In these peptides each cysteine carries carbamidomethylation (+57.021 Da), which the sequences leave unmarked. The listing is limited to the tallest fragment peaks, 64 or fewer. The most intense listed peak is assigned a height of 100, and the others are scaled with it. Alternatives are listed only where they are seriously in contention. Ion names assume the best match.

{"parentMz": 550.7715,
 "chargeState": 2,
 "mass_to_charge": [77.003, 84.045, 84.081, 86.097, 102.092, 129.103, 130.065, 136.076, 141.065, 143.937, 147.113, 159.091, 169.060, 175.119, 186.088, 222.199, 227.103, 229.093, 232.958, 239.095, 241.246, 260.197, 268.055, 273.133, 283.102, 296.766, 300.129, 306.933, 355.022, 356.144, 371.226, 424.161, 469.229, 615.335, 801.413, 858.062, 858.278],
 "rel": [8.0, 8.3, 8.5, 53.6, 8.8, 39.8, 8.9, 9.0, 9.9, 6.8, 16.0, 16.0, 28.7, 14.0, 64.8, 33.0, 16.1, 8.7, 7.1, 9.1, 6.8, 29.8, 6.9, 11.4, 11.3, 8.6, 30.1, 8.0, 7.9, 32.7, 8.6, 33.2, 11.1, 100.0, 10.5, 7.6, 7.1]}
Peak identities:
* 615.335 = y5
* 186.088 = b2
* 86.097 = Imm-L/I
* 129.103 = y1-H2O
* 356.144 = int. PEE
* 300.129 = b3
* 260.197 = y2
* 169.060 = b2-NH3
* 227.103 = int. PE
* 159.091 = Imm-W
* 147.113 = y1
* 283.102 = b3-NH3
* 469.229 = int. PEEL
* 801.413 = y6
* 229.093 = int. NN
* 371.226 = y3-H2O
* 84.081 = Imm-K-NH3
* 84.045 = Imm-E-H2O
Suggested sequence: ANNWPEELK
ID confidence: near certain
Formula: C49H73N13O16
Calculated monoisotopic mass: 1099.5298 Da
Precursor error: -1.2 ppm
Explained intensity: 70%
Bond coverage: 5 of 8
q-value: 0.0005

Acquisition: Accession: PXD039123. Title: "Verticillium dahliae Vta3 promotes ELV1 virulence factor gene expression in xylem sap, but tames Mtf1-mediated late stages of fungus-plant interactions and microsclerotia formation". This one is from Verticillium dahliae JR2. Sample details: strain: JR2; material: mycelium; medium: potato dextrose medium; time: 5 days growth; extract: GFP-Trap pull-down eluate. Cleavage enzyme: trypsin. Recorded on Q Exactive HF. Multiply charged fragments may be listed at their singly charged m/z, since the data were charge-deconvoluted.